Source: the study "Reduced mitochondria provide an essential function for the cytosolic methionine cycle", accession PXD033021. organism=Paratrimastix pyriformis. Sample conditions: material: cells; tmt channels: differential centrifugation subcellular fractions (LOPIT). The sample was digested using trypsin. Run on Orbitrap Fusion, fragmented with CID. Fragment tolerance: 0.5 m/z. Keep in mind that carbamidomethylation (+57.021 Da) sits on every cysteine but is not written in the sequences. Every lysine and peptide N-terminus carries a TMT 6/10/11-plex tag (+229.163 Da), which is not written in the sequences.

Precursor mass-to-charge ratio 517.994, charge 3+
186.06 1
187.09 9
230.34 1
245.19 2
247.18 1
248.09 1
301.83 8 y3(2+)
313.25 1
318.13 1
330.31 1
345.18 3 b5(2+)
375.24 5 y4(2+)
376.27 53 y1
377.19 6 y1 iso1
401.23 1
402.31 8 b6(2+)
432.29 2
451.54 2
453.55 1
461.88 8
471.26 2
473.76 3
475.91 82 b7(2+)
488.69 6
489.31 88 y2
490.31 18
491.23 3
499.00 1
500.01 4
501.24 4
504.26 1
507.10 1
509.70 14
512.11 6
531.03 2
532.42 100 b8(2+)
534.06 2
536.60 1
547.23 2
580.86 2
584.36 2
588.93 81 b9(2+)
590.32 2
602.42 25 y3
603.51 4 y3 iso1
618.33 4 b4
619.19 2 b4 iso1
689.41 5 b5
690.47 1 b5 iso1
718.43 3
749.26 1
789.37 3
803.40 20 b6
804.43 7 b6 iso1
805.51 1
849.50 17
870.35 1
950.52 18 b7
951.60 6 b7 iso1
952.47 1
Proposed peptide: IFGAANFILK, probability 0.99
Mods: only the fixed ones
Formula: C70[13C]8H124N14[15N]2O16
Calculated mass: 1550.9590 Da
Bonds covered: 6 of 9
Source protein: valine--tRNA ligase (PAPYR_5117, A0ABQ8UM49)
Protein positions: 714-723
Protein's organism: Paratrimastix pyriformis
Observed mass: 1550.960 Da
Order not fixed by the main ion series: I1-A4